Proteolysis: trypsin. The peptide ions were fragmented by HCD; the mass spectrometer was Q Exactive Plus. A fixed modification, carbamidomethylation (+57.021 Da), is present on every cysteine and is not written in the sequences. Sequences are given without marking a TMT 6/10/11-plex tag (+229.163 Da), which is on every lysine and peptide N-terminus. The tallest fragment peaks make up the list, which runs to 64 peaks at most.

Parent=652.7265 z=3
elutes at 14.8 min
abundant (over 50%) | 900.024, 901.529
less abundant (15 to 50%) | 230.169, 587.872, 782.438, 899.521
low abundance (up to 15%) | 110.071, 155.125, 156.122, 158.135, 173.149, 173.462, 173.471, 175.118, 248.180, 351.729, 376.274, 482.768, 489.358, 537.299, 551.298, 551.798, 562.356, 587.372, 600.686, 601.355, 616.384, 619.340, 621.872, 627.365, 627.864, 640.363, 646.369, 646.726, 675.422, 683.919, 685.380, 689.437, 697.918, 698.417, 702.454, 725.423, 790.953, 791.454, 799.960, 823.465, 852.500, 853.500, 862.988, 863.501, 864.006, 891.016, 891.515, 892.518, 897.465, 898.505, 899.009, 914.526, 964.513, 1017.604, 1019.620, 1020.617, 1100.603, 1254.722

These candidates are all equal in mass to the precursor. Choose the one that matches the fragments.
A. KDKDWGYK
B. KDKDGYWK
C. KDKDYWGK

Best fit: B
Ion matches (b and y): 10 for A, 14 for B and 10 for C.

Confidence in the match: very strong
Ions assigned:
376.27 → y1+
562.36 → y2+
725.42 → y3+
782.44 → y4+
897.47 → y5+
1254.72 → y6+
627.86 → y6++
685.38 → y7++
702.45 → b2+
351.73 → b2++
587.87 → b4++
616.38 → b5++
697.92 → b6++
790.95 → b7++
646.73 → precursor-H2O+++
230.17 → intact tag
698.42 → b6++ isotope
791.45 → b7++ isotope